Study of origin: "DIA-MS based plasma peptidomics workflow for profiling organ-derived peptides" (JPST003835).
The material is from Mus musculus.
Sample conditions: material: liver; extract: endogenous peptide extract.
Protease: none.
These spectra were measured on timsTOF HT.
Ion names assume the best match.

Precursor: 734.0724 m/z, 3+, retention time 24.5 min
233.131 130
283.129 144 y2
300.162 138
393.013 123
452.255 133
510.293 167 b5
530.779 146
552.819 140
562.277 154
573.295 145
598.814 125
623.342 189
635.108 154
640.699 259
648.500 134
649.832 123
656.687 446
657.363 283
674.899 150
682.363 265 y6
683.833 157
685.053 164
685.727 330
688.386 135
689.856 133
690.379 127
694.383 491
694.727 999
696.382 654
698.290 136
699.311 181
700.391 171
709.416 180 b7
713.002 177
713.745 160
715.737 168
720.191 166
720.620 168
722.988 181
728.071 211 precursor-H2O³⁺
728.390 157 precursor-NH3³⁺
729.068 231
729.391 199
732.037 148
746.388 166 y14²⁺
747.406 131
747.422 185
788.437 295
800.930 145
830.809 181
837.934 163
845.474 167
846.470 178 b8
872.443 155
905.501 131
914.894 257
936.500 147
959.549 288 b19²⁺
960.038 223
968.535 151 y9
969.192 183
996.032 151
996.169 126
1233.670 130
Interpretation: LPGELAKHAVSEGTKAVTKYT [very likely]
Mods: none
Elemental formula: C98H162N26O31
Monoisotopic mass: 2199.1899 Da
Precursor error: +2.5 ppm
Matched intensity: 15%
Bonds covered: 6 of 20
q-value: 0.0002